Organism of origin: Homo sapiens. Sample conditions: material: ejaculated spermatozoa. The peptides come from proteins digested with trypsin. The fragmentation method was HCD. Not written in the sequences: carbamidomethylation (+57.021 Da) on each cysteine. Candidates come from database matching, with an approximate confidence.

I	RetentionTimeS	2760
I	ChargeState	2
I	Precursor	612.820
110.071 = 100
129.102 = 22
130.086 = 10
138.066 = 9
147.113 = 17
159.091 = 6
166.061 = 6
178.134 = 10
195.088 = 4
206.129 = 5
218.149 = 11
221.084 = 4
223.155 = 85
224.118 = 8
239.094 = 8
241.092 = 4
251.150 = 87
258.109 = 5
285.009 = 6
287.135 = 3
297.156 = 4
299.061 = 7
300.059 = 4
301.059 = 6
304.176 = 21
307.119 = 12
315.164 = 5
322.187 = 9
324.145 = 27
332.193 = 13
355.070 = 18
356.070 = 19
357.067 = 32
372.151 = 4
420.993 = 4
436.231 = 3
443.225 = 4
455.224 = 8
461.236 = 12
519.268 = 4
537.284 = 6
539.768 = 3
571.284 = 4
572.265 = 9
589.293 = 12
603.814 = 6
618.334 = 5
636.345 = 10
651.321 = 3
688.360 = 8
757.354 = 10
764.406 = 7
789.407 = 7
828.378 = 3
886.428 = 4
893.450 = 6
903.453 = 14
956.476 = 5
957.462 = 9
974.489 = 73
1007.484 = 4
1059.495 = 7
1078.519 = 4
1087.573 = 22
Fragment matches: 110.071 -> imm. H, 129.102 -> y1-H2O, 130.086 -> y1-NH3, 147.113 -> y1, 218.149 -> y2, 223.155 -> a2, 251.150 -> b2, 258.109 -> internal-QE, 287.135 -> internal-ANT, 304.176 -> b3-H2O, 315.164 -> y3-NH3, 322.187 -> b3, 332.193 -> y3, 372.151 -> internal-QEN, 436.231 -> b4, 443.225 -> y4-H2O, 461.236 -> y4, 519.268 -> b5-H2O, 537.284 -> b5, 539.768 -> b10^2+, 571.284 -> y5-H2O, 572.265 -> y5-NH3, 589.293 -> y5, 603.814 -> parent-H2O^2+, 618.334 -> b6-H2O, 636.345 -> b6, 688.360 -> y6, 764.406 -> b7, 789.407 -> y7, 886.428 -> y8-NH3, 893.450 -> b8, 903.453 -> y8, 956.476 -> y9-H2O, 957.462 -> y9-NH3, 974.489 -> y9, 1007.484 -> b9, 1078.519 -> b10, 1087.573 -> y10
Candidate: HLANTVQENAK
Confidence: near certain
Other candidates: none close
Molecular formula: C51H85N17O18; Calculated mass: 1223.6258 Da; Matched intensity: 73%; Backbone bonds with an ion: 10 of 10